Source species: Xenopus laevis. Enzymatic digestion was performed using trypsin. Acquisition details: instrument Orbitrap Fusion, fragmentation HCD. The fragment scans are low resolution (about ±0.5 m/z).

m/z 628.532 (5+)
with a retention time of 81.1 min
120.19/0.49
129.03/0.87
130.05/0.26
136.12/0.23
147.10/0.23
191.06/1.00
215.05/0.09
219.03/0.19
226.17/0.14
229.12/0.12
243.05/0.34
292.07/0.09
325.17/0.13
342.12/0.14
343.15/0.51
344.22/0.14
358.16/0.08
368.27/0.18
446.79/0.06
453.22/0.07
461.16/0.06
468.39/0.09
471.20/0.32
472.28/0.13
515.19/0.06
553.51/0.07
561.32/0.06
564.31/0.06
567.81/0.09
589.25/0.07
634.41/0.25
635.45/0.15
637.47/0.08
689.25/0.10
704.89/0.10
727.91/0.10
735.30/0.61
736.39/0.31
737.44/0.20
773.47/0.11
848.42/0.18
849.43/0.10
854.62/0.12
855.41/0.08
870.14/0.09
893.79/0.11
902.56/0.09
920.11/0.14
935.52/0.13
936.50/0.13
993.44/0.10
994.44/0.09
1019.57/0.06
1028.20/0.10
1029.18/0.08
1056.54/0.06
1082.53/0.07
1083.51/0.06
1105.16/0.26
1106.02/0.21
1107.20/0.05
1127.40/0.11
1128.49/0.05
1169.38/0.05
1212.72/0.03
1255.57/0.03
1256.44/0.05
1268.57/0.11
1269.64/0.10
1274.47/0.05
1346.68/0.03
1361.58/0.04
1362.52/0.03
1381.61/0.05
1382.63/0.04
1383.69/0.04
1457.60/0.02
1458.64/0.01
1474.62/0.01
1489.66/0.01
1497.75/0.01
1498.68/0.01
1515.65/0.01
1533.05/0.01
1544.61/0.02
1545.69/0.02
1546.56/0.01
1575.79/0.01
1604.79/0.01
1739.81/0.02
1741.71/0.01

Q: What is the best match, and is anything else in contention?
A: AFNQVEIKPEMIGHYLGEFSITYKPVK, secure

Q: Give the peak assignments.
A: 147.10 -> y1+, 343.15 -> y3+, 471.20 -> y4+, 634.41 -> y5+, 735.30 -> y6+, 368.27 -> y6++, 848.42 -> y7+, 935.52 -> y8+, 468.39 -> y8++, 1082.53 -> y9+, 1268.57 -> y11+, 1381.61 -> y12+, 561.32 -> y14+++, 870.14 -> y15++, 1056.54 -> y18++, 704.89 -> y18+++, 1105.16 -> y19++, 1169.38 -> y20++, 893.79 -> y23+++, 219.03 -> b2+, 461.16 -> b4+, 689.25 -> b6+, 1457.60 -> b13+, 129.03 -> y1-H2O+, 229.12 -> y2-NH3+, 325.17 -> y3-H2O+, 453.22 -> y4-H2O+, 1739.81 -> b15-H2O+, 191.06 -> a2+, 120.19 -> imm(F), 136.12 -> imm(Y), 472.28 -> y4+ iso1, 736.39 -> y6+ iso1, 849.43 -> y7+ iso1, 1083.51 -> y9+ iso1, 1269.64 -> y11+ iso1, 1458.64 -> b13+ iso1

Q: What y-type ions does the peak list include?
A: y1, y3, y4, y5, y6, y7, y8, y9, y11, y12, y14, y15, y18, y19, y20 and y23.

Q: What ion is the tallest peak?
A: Peak m/z 191.06 -> a2+: the first 2 residues (AF), charge 1+, minus CO.

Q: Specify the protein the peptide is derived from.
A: Small ribosomal subunit protein uS19 (rps15, P20342), residues 101 to 127; it is shared, with other genes numbering 1.